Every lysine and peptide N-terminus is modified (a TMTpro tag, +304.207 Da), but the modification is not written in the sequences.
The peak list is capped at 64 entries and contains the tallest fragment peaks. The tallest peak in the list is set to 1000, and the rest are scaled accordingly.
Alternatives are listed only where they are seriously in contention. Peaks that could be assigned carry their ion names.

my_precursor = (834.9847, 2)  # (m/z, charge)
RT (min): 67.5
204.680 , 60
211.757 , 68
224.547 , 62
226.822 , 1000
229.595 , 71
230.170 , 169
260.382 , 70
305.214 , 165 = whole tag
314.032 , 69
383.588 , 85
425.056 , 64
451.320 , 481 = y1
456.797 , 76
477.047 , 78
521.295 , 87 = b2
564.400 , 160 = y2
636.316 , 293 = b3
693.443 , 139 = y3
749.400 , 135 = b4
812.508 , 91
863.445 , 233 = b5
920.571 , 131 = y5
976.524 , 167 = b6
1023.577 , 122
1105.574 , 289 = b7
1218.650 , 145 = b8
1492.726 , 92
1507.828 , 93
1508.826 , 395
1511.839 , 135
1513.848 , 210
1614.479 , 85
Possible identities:
1. SEDLNLEIK (secure)
PTMs: only the fixed ones; Elemental formula: C61[13C]14H127N13[15N]4O24; Error: -2.5 ppm; Share of listed intensity explained: 44%; Bond coverage: 7 of 8; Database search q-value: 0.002; Source protein: Carboxy-terminal processing protease (B9G79_12550, A0A1Z3NA75); Location: 180-188; Precursor neutral mass: 1667.955 Da

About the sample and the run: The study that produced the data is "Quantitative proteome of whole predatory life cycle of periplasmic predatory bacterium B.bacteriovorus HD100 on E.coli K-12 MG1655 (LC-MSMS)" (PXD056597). Sample from Bdellovibrio bacteriovorus HD100. Sample conditions: strain: HD100 and K-12 MG1655; material: cell pellet; genotype: wild type; medium: Ca/HEPES buffer. Protein cleavage by trypsin. Instrument of acquisition: Orbitrap Fusion Lumos.